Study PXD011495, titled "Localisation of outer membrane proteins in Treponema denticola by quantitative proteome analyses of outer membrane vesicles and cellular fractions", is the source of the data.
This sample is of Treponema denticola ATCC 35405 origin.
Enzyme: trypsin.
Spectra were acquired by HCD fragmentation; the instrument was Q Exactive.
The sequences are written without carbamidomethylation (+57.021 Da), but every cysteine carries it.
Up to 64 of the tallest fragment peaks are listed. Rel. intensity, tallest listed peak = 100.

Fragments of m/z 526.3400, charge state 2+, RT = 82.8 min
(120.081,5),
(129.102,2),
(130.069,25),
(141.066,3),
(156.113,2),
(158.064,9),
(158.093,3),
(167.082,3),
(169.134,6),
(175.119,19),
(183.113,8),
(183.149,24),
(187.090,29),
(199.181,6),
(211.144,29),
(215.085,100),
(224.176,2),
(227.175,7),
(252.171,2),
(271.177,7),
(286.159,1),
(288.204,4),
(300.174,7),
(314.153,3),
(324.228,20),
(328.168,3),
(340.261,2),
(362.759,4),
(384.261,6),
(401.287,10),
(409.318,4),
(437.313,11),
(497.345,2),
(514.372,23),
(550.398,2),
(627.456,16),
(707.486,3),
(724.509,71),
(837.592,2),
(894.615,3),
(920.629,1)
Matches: {"(+26.02)-MGIPLILIR": "90%"}
PTMs: an acetaldehyde adduct on the N-terminus | Error: +2.9 ppm | Backbone bonds with an ion: 8 of 8 | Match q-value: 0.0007 | Protein's organism: Treponema denticola | Precursor neutral mass: 1050.665 Da | Residues whose order the peaks leave open: none
What each peak is: 130.069 [a(1)], 158.064 [b(1)], 158.093 [y(1)-NH3], 175.119 [y(1)], 183.149 [IP-CO internal], 187.090 [a(2)], 199.181 [LI-CO internal], 211.144 [IP internal], 215.085 [b(2)], 227.175 [LI internal], 271.177 [y(2)-NH3], 288.204 [y(2)], 300.174 [a(3)], 324.228 [IPL internal], 328.168 [b(3)], 340.261 [LIL internal], 362.759 [y(6) 2+], 384.261 [y(3)-NH3], 401.287 [y(3)], 437.313 [IPLI internal], 497.345 [y(4)-NH3], 514.372 [y(4)], 550.398 [PLILI internal], 627.456 [y(5)], 707.486 [y(6)-NH3], 724.509 [y(6)], 837.592 [y(7)], 894.615 [y(8)]